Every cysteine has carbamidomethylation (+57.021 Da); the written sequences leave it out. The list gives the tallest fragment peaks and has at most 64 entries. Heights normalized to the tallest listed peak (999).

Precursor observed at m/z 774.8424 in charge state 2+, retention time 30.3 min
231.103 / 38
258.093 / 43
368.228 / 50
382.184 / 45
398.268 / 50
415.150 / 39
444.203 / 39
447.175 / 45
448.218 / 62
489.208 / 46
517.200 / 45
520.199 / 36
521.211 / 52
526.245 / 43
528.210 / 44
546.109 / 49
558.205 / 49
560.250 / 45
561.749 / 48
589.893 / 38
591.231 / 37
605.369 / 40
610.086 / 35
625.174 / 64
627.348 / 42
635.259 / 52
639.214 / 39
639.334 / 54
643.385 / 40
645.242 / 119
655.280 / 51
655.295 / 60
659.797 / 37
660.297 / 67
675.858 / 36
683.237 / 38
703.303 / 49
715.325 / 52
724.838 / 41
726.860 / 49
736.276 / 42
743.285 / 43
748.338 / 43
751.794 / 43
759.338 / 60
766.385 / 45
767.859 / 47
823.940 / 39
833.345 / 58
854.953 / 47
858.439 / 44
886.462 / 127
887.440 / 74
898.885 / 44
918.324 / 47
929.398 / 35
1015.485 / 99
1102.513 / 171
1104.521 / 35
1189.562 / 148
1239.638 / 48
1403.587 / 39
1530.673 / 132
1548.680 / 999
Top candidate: TEESSELGNY(ph)VIK
Assignment confidence: very likely
PTMs: phosphorylation on Y10
Chemical formula: C63H102N15O28P
Calculated monoisotopic mass: 1547.6756 Da
Error: -3.5 ppm
Bonds covered: 5 of 12
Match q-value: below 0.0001
Taxon: Homo sapiens
Fragment matches: 1015.485: y8, 1102.513: y9, 1189.562: y10, 659.797: y11(2+), 447.175: b4, 833.345: b8, 715.325: y12-H2O(2+), 645.242: b6-H2O, 929.398: b9-H2O, 1548.680: precursor

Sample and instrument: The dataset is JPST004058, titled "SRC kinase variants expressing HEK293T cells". Source species: Homo sapiens. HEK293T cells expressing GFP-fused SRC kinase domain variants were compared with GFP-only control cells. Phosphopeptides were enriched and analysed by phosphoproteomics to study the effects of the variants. Protease for the digest: trypsin.